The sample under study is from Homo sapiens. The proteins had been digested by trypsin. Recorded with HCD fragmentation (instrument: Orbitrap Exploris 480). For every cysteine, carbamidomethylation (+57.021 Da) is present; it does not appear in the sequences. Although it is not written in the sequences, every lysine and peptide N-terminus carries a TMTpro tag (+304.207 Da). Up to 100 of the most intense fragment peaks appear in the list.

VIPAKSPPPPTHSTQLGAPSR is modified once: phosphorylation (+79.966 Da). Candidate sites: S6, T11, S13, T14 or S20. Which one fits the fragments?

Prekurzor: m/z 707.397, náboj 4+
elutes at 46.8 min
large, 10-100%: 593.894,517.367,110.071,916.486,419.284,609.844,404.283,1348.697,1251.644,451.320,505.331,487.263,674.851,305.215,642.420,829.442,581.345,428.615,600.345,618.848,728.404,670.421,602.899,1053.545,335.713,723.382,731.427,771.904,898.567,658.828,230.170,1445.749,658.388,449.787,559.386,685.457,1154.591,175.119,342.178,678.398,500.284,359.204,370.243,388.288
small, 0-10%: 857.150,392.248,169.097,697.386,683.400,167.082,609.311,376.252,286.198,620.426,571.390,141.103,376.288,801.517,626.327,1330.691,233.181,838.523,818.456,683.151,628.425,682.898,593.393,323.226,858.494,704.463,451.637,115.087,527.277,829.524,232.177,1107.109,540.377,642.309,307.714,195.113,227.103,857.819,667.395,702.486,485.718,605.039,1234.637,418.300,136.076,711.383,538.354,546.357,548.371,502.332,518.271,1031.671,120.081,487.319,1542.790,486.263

The modification resides on S6; written in full, VIPAKS[+79.9663]PPPPTHSTQLGAPSR. Putting the modification on S6 matches y13++ at 674.851, y12 at 1251.644 and y13 at 1348.697; putting it on T11 does not. y9 at 916.486, y12 at 1251.644 and y13 at 1348.697: consistent with S6, not with S13. The fragment evidence, y9 at 916.486, y12 at 1251.644 and y13 at 1348.697, agrees with S6 but not with T14.

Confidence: confident, 99%
Interpreted peaks:
m/z 110.07: imm H
m/z 141.10: internal-PA-CO
m/z 169.10: internal-PA
m/z 175.12: y1
m/z 195.11: internal-PP
m/z 305.22: whole tag
m/z 342.18: y3-NH3
m/z 359.20: y3
m/z 376.29: a1
m/z 404.28: b1
m/z 487.26: y5
m/z 517.37: b2
m/z 518.27: y10-H2O++
m/z 527.28: y10++
m/z 559.39: b5++
m/z 593.89: b6-H3PO4++
m/z 600.35: y6
m/z 626.33: y12++
m/z 642.42: b7-H3PO4++
m/z 674.85: y13++
m/z 682.90: precursor-H3PO4++++
m/z 683.15: precursor-H3PO4++++ iso1
m/z 683.40: precursor-H3PO4++++ iso2
m/z 685.46: b4
m/z 711.38: y7-NH3
m/z 723.38: y14++
m/z 728.40: y7
m/z 731.43: b8-NH3++
m/z 771.90: y15++
m/z 838.52: b11-H3PO4++
m/z 916.49: y9
m/z 1053.55: y10
m/z 1154.59: y11
m/z 1251.64: y12
m/z 1330.69: y13-H2O
m/z 1348.70: y13
m/z 1445.75: y14
m/z 1542.79: y15